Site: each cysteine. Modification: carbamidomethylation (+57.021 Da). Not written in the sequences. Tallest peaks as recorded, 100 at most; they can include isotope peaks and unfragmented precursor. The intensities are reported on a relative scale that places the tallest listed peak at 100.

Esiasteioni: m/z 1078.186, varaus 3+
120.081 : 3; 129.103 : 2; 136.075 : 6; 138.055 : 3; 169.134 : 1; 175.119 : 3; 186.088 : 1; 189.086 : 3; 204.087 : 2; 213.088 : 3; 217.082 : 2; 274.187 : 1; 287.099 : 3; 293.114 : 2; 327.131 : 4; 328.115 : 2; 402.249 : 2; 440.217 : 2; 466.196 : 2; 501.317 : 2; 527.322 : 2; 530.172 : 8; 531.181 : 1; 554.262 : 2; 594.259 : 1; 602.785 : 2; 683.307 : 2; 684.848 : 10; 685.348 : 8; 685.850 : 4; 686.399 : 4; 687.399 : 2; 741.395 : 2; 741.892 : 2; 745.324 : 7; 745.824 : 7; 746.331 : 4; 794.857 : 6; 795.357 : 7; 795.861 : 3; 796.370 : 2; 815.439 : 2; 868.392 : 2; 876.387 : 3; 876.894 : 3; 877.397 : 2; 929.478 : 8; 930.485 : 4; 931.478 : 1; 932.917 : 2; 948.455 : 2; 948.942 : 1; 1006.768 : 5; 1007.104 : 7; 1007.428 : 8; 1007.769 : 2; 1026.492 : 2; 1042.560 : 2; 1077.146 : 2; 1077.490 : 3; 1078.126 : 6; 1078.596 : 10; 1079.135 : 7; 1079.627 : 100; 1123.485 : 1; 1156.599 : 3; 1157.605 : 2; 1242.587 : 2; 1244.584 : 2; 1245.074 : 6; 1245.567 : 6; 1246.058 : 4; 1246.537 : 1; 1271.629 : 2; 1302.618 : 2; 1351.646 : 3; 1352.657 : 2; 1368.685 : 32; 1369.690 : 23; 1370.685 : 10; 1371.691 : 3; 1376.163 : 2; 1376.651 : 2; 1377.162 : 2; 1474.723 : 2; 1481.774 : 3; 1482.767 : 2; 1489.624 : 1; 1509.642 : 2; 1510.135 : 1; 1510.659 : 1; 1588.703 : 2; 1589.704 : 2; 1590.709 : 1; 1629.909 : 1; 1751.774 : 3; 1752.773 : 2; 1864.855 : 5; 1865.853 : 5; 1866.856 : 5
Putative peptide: N(deam)GNPVAENFRMEEVYLPDNINEGQVQVR - 80% / NGN(deam)PVAENFRMEEVYLPDNINEGQVQVR - 15%
Protein's organism: Homo sapiens | Measured neutral mass: 3231.536 Da
Annotated peaks for the first candidate: 120.081: F immonium | 136.075: Y immonium | 175.119: y1 | 186.088: internal-GQ | 213.088: internal-PD | 274.187: y2 | 287.099: b3 | 327.131: internal-PDN | 402.249: y3 | 440.217: internal-LPDN | 466.196: b5-NH3 | 501.317: y4 | 554.262: b6 | 683.307: b7 | 684.848: y12 2+ | 685.348: y12 2+ iso1 | 685.850: y12 2+ iso2 | 686.399: y6 | 687.399: y6 iso1 | 741.395: y13 2+ | 741.892: y13 2+ iso1 | 745.324: b13 2+ | 745.824: b13 2+ iso1 | 746.331: b13 2+ iso2 | 794.857: b14 2+ | 795.357: b14 2+ iso1 | 795.861: b14 2+ iso2 | 796.370: b14 2+ iso3 | 815.439: y7 | 876.387: b15 2+ | 876.894: b15 2+ iso1 | 877.397: b15 2+ iso2 | 929.478: y8 | 930.485: y8 iso1 | 932.917: b16 2+ | 1042.560: y9 | 1156.599: y10 | 1157.605: y10 iso1 | 1271.629: y11 | 1351.646: y12-NH3 | 1352.657: y12-NH3 iso1 | 1368.685: y12 | 1369.690: y12 iso1 | 1370.685: y12 iso2 | 1371.691: y12 iso3 | 1481.774: y13 | 1482.767: y13 iso1 | 1489.624: b13 | 1588.703: b14 | 1589.704: b14 iso1 | 1590.709: b14 iso2 | 1751.774: b15 | 1752.773: b15 iso1 | 1864.855: b16 | 1865.853: b16 iso1 | 1866.856: b16 iso2

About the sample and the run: Source organism: Homo sapiens. Experimental condition: extract: whole proteome; method: triplex SILAC (light/medium/heavy), basic reversed-phase fractionation, Q Exactive; silac mix: light lenalidomide 1 uM, medium lenalidomide 10 uM, heavy DMSO; fraction: 04. Protease for the digest: trypsin. Fragmentation = HCD.